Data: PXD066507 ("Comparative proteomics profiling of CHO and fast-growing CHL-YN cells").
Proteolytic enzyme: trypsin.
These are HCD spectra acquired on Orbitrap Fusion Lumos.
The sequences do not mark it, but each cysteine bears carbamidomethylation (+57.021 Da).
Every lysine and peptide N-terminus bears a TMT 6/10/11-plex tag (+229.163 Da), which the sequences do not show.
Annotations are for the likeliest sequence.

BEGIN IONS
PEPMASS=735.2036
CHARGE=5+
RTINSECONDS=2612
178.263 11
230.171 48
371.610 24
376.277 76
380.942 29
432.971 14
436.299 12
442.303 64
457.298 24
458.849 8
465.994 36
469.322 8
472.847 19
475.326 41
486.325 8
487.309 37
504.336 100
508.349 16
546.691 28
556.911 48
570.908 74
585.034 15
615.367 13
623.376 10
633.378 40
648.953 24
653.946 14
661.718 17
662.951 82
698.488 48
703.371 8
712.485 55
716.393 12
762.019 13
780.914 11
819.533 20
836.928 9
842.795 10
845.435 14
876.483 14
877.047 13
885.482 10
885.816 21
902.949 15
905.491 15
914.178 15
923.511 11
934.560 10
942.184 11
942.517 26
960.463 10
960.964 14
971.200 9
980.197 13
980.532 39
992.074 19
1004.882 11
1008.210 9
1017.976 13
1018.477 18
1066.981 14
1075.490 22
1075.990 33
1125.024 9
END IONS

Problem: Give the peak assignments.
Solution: 376.28 = y1; 504.34 = y2; 633.38 = y3; 905.49 = y6; 716.39 = y10++; 780.91 = y11++; 845.44 = y12++; 902.95 = y13++; 960.46 = y14++; 1017.98 = y15++; 1075.49 = y16++; 1125.02 = y17++; 472.85 = b2++; 570.91 = b4++; 380.94 = b4+++; 662.95 = b6++; 442.30 = b6+++; 712.49 = b7++; 475.33 = b7+++; 762.02 = b8++; 508.35 = b8+++; 819.53 = b9++; 546.69 = b9+++; 877.05 = b10++; 585.03 = b10+++; 934.56 = b11++; 623.38 = b11+++; 992.07 = b12++; 661.72 = b12+++; 842.80 = b16+++; 885.48 = b17+++; 942.18 = b19+++; 980.20 = b20+++; 486.33 = y2-H2O; 487.31 = y2-NH3; 615.37 = y3-H2O; 836.93 = y12-NH3++; 1066.98 = y16-NH3++; 653.95 = b6-H2O++; 230.17 = intact tag; 885.82 = b17+++ M+1; 942.52 = b19+++ M+1; 960.96 = y14++ M+1; 980.53 = b20+++ M+1; 1018.48 = y15++ M+1; 1075.99 = y16++ M+1

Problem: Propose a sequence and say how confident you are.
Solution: KKPVPSVVDDDDEEERQIGNTEQK
Match probability: 99%
Close rivals: none

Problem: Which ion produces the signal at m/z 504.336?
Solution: The peak at m/z 504.336 comes from y2, that is, the last 2 residues (QK), charge 1+.

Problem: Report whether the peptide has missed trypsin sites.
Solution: 2 altogether: after K1 and R16.

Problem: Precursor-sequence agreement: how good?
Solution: Theoretical m/z 735.2038; mass error -0.2 ppm.